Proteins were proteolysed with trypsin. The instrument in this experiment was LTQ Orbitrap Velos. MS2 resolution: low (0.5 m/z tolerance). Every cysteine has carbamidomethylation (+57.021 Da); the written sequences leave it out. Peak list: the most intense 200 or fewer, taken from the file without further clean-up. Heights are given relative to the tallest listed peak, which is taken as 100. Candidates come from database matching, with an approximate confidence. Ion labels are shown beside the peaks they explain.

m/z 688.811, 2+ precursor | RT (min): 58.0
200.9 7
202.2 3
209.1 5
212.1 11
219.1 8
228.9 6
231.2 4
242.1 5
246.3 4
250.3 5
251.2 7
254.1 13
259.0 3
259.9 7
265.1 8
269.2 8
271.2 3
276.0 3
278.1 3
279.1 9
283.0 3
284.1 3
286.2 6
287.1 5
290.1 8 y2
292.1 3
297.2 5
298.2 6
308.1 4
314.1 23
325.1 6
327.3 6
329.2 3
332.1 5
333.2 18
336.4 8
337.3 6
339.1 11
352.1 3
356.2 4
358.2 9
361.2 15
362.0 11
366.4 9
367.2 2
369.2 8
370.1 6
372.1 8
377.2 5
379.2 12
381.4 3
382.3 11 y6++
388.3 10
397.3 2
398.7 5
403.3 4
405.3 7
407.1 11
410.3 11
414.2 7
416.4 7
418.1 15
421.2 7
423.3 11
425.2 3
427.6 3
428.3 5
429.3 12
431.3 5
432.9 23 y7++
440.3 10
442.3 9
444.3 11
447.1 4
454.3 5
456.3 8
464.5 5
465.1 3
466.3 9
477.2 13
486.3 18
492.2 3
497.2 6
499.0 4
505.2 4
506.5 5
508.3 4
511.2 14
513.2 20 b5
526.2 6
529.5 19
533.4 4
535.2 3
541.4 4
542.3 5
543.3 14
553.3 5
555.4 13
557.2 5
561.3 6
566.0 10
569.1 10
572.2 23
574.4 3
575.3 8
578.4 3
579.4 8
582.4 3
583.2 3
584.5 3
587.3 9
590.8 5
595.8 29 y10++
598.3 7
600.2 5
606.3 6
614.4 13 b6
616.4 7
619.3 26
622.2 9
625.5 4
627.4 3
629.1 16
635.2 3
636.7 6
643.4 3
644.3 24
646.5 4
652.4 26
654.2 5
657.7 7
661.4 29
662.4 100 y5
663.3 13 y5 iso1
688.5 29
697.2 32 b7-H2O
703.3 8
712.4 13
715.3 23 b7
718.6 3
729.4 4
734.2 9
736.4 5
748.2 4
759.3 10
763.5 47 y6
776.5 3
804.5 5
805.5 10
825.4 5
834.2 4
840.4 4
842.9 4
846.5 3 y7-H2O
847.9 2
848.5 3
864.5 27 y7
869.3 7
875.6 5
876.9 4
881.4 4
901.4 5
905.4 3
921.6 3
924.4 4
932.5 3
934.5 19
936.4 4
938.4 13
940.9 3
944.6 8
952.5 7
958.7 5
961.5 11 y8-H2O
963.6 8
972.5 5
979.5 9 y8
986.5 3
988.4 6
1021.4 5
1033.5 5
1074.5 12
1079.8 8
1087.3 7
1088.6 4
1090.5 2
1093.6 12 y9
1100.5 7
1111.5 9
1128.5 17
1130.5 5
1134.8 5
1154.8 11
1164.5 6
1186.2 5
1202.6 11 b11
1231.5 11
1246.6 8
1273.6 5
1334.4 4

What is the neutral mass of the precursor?
The neutral mass is 1375.607 Da, from (m/z − 1.00728) × 2.

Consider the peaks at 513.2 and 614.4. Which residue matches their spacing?
gap=101.2; residue=threonine (T); residue mass=101.0

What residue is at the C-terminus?
That is arginine (R).

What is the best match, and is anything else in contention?
ADPNDTTPQFDR
Est. probability: 0.99

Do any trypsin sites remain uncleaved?
There are none.